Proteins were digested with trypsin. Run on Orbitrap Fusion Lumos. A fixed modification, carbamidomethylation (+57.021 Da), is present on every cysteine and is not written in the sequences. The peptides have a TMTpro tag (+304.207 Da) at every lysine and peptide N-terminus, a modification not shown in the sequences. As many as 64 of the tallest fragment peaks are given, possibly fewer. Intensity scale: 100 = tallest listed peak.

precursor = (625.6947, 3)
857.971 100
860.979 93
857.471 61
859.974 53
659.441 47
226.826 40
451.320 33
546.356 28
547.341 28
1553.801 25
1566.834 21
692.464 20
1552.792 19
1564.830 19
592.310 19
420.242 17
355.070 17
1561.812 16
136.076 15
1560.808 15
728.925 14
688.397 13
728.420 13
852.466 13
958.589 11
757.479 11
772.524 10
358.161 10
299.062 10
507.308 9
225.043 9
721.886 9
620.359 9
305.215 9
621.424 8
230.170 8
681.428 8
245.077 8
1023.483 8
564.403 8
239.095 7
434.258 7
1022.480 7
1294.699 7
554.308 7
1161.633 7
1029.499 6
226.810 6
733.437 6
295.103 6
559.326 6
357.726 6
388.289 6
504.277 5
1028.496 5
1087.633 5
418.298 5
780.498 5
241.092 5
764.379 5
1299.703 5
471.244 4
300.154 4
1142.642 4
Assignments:
451.320 → y1 +K
564.403 → y2 +I
621.424 → y3 +G
692.464 → y4 +A
507.308 → y7++ +AID(na)
1142.642 → y8 +E
728.420 → y11++ +SIL
420.242 → b1 +D
620.359 → b3 +SI
733.437 → b4 +L
305.215 → tag ion
728.925 → y11++ isotope
Putative IDs:
1) DSILEAIDAGIK with a sodium ion in place of a proton (+21.982 Da) (unlocalised) (40%)
Precursor neutral mass: 1874.062 Da